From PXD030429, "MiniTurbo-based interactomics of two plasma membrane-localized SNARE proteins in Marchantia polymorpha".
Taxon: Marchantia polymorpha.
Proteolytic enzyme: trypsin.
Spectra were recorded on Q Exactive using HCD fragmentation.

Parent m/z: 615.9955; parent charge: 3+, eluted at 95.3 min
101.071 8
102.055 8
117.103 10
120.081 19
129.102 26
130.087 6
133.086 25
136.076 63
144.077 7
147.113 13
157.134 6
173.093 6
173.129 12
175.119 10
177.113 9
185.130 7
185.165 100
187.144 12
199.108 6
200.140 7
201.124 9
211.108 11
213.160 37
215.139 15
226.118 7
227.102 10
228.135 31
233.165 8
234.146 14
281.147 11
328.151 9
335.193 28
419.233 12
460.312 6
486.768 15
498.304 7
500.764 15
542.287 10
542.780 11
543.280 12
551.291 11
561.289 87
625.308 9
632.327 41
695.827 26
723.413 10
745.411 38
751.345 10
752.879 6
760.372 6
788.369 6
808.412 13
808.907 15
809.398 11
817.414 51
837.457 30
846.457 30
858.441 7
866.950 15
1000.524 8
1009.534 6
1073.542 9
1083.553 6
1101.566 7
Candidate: LVERPQNYTLAPETSK
How sure: almost certain
Molecular formula: C81H132N22O27
Intensity explained: 75%
Interpreted peaks: imm(Q) (101.071), imm(E) (102.055), y1-H2O (129.102), y1-NH3 (130.087), imm(Y) (136.076), y1 (147.113), int. LA-CO (157.134), int. LA (185.130), a2 (185.165), int. TL-CO (187.144), int. PE-CO (199.108), b2 (213.160), int. TL (215.139), int. PQ (226.118), int. PE (227.102), y2 (234.146), y5²⁺ (281.147), int. PET (328.151), y3 (335.193), b7²⁺ (419.233), b4 (498.304), b8²⁺ (500.764), b9-H2O²⁺ (542.287), b9-NH3²⁺ (542.780), y5-H2O (543.280), b9²⁺ (551.291), y5 (561.289), y6 (632.327), b6 (723.413), y7 (745.411), y14-H2O²⁺ (808.412), y14-NH3²⁺ (808.907), y14²⁺ (817.414), b7 (837.457), y8 (846.457), y15-NH3²⁺ (858.441), y15²⁺ (866.950), b8 (1000.524), b9-H2O (1083.553), b9 (1101.566)